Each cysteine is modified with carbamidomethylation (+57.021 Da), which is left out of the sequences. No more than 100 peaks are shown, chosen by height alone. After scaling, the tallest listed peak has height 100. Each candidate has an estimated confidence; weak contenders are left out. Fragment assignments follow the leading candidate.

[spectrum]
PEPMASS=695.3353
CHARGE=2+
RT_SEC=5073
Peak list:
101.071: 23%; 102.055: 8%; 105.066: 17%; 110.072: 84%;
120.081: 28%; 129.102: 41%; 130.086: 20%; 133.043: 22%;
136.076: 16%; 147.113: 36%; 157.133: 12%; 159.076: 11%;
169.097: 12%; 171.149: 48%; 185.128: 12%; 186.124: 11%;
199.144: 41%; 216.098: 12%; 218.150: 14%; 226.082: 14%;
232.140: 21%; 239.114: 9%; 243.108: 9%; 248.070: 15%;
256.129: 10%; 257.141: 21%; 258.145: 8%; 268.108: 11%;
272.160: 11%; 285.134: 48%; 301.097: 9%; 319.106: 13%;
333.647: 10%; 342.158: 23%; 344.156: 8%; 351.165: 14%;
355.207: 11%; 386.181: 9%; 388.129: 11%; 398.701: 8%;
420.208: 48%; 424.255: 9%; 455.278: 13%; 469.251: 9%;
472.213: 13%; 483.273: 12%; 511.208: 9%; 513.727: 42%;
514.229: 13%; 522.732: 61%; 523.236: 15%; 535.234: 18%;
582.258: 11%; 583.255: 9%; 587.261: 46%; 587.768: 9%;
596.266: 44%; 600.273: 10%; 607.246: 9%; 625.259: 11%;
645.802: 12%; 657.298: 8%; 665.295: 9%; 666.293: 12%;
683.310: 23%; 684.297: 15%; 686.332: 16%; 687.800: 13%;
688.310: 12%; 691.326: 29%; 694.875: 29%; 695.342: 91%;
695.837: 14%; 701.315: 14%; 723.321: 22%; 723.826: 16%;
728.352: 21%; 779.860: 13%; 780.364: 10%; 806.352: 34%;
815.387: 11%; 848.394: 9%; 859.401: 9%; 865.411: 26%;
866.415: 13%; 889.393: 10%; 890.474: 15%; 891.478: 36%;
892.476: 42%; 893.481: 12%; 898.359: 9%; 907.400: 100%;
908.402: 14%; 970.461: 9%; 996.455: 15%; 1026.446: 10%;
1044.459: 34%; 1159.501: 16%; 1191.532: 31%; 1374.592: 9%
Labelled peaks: immonium E = 102.06, immonium H = 110.07, immonium F = 120.08, y(1)-H2O = 129.10, y(1)-NH3 = 130.09, y(1) = 147.11, a(2) = 171.15, b(2) = 199.14, int(HT) = 239.11, int(FH-CO) = 257.14, y(2)-H2O = 258.15, int(FH) = 285.13, int(FHT) = 386.18, y(4) = 420.21, a(4) = 455.28, b(4) = 483.27, y(10)-H2O++ = 513.73, y(10)-H2O++ isotope = 514.23, y(10)++ = 522.73, y(10)++ isotope = 523.24, y(5) = 535.23, y(11)-H2O++ = 587.26, y(11)-H2O++ isotope = 587.77, y(11)++ = 596.27, y(12)++ = 645.80, prec-H2O++ = 686.33, y(7) = 691.33, y(8) = 806.35, y(9)-H2O = 889.39, y(9) = 907.40, y(9) isotope = 908.40, b(9) = 970.46, y(10)-H2O = 1026.45, y(10) = 1044.46, y(11) = 1191.53
Candidates, best first:
1. VVFHTDGVDSGEK	99%
Modified residues: none
Elemental formula: C60H92N16O22
Intensity explained: 51%
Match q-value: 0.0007
Protein: Cubilin (Cubn, Q9JLB4)
Taxon: Mus musculus
Neutral mass: 1388.656 Da
Specificity: one end was not made by the enzyme

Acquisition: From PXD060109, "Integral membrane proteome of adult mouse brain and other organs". Sampled organism(s): Mus musculus. Experimental condition: genotype: wild type; material: kidney; extract: integral membrane fraction (carbonate-extracted); time: adult. The digestion used trypsin.